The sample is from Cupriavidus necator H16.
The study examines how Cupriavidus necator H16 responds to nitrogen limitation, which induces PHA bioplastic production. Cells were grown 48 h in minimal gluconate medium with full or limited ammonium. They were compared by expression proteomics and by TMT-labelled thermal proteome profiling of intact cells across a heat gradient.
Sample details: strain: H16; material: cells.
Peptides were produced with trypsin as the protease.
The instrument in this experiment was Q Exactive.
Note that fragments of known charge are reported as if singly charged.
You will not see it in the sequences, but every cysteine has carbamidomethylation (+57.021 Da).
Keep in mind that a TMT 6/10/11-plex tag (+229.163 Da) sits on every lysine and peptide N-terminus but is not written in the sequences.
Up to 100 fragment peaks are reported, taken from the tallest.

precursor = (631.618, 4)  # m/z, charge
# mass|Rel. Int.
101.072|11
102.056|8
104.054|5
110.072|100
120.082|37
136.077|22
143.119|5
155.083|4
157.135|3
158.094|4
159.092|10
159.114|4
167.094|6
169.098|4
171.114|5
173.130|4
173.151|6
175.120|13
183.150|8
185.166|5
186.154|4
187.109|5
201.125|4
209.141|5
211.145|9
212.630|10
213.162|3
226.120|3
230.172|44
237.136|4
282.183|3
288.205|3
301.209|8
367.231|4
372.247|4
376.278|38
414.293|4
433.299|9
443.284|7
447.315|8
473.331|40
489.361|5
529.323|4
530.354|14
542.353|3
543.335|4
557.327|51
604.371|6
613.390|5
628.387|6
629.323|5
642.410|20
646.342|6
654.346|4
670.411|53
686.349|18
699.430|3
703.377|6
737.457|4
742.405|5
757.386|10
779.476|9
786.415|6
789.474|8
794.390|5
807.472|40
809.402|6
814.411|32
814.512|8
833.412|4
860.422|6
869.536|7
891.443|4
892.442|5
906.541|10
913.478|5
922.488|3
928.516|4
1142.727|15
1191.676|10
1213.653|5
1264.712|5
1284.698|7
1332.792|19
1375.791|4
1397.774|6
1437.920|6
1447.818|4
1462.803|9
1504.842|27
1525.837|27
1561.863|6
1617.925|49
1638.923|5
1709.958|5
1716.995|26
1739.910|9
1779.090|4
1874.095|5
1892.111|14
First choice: AAANIHVIGDAIQIAPLMPK + a sodium ion in place of a proton (+21.982 Da) (site open)
P(correct): 90%
Runners-up: none
Protein's organism: Cupriavidus necator | Measured neutral mass: 2522.443 Da
Matched peaks:
110.072  imm. H
670.411  b5
557.327  b4
1617.925  y13
230.172  intact tag
473.331  y2
807.472  b6
376.278  y1
1525.837  b13
1504.842  y12
1716.995  y14
101.072  imm. Q
906.541  b7
779.476  a6
211.145  int(PL)
183.150  int(PL-CO)
301.209  b1
814.512  y5
443.284  b3
1284.698  b11
1397.774  b12
604.371  y3
104.054  imm. M
1213.653  b10
1709.958  b15
1638.923  b14
143.119  int(IG-CO)
185.166  int(VI-CO)
171.114  int(IG)
209.141  int(HV-CO)
372.247  b2
237.136  int(HV)
169.098  int(AP)
1447.818  y11
213.162  int(VI)
282.183  int(IAP)